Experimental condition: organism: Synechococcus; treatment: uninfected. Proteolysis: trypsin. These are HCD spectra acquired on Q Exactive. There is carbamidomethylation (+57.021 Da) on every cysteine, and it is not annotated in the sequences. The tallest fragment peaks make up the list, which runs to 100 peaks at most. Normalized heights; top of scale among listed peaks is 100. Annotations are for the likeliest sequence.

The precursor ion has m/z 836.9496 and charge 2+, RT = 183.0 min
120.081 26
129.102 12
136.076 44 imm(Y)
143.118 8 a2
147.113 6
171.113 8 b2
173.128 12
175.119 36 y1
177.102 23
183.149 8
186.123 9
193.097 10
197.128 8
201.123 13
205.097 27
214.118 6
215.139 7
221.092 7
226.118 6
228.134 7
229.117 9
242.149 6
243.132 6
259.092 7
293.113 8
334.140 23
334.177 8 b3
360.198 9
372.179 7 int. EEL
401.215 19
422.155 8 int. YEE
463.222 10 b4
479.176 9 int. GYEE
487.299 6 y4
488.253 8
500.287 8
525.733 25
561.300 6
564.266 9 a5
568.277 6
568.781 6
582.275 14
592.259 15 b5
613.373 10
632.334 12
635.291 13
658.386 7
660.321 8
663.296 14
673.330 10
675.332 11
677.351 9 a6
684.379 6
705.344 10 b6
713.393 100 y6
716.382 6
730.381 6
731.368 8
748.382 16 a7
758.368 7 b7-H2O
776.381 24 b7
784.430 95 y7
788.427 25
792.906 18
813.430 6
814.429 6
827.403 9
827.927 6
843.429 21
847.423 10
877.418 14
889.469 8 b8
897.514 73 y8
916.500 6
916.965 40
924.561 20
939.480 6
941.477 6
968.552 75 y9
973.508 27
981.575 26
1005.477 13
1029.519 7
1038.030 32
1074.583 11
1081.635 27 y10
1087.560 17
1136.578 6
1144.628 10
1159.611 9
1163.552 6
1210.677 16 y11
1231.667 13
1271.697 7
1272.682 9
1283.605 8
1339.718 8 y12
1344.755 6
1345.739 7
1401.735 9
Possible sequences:
1) LGYEELALAPEQALR | secure, 99%
Molecular formula: C75H121N19O24
Monoisotopic mass: 1671.8832 Da
Mass error: +0.9 ppm
Backbone bonds with an ion: 10 of 14
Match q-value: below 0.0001
Precursor neutral mass: 1671.885 Da
Order not fixed by the main ion series: L1-G2, P10-E11, Q12-L14